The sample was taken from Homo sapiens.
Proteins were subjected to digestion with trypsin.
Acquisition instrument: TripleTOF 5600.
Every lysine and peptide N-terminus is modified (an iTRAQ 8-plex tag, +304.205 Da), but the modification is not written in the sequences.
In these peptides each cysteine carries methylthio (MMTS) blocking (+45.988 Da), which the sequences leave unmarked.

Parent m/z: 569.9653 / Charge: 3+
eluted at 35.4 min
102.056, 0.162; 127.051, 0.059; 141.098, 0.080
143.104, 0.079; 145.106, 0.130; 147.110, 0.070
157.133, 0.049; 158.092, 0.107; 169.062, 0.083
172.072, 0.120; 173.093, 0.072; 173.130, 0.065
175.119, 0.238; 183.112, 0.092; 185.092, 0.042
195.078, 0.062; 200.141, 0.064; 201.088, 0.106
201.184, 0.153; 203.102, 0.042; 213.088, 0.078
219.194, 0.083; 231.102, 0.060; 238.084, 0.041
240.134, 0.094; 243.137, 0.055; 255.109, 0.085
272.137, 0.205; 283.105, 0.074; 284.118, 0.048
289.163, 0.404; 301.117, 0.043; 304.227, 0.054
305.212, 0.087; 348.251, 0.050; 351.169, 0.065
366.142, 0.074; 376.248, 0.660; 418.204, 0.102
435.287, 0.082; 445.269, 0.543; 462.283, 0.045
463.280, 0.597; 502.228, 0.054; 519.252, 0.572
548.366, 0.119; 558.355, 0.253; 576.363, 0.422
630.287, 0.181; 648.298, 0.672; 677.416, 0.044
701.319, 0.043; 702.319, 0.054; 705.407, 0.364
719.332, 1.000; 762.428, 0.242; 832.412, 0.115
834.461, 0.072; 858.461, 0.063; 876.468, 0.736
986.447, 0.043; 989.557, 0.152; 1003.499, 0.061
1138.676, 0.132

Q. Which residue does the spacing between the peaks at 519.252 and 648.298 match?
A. The observed gap, 129.046, agrees with the residue mass of glutamate (E), 129.043.

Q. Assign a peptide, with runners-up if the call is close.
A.
1. ASLEGNLAETENR (prob. 0.99)

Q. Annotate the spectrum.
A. {"y1": 175.119, "y2": 289.163, "y3": 418.204, "y4": 519.252, "y5": 648.298, "y6": 719.332, "y7": 832.412, "y9": 1003.499, "b1": 376.248, "b2": 463.280, "b3": 576.363, "b4": 705.407, "b5": 762.428, "b6": 876.468, "b7": 989.557, "y1-NH3": 158.092, "y2-NH3": 272.137, "y4-NH3": 502.228, "y5-H2O": 630.287, "y6-H2O": 701.319, "y6-NH3": 702.319, "y6-H2O 2+": 351.169, "y9-NH3": 986.447, "b2-H2O": 445.269, "b3-H2O": 558.355, "b6-H2O": 858.461, "a1": 348.251, "a2": 435.287, "a3": 548.366, "a4": 677.416, "int(GN)": 172.072, "int(AE-CO)": 173.093, "int(AE)": 201.088, "int(EGN-H2O)": 283.105, "int(EGN)": 301.117, "imm(E)": 102.056, "intact tag": 305.212}